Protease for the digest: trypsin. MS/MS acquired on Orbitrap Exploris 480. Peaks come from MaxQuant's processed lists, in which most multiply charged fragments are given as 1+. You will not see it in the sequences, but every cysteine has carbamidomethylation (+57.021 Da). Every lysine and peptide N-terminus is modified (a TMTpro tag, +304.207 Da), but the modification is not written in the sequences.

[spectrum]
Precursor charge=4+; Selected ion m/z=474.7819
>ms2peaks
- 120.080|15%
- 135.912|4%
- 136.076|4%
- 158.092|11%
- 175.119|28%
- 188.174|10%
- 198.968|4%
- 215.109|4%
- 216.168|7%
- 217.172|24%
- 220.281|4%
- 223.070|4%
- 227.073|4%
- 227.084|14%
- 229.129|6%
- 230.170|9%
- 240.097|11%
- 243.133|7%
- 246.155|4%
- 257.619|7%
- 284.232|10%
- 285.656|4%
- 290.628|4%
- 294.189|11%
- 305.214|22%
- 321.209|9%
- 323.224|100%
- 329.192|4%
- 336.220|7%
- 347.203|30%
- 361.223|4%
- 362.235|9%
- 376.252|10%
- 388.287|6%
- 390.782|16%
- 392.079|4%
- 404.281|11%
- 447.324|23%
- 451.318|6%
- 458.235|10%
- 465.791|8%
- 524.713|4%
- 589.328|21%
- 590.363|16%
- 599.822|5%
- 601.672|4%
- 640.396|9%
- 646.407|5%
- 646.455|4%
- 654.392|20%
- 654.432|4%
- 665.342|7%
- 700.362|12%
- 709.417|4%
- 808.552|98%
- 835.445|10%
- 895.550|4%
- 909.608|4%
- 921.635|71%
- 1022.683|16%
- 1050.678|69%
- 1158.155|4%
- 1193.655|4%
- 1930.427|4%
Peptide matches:
* AKLEEQIETAR - 99%
Modifications: only the fixed ones
Molecular formula: C70[13C]14H144N18[15N]4O26
Precursor mass error: +0.6 ppm
Cleavages seen: 9 of 10
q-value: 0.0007
Residues the ladder does not order: I7-E8
Explained peaks:
y1-NH3 158.092
y1 175.119
y2-NH3 229.129
int(LE) 243.133
y2 246.155
cleaved tag 305.214
y3-H2O 329.192
y3 347.203
b1 376.252
y4-H2O 458.235
y5 589.328
b5++ 590.363
b6++ 654.392
y6-NH3 700.362
b2 808.552
b3 921.635
a4 1022.683
b4 1050.678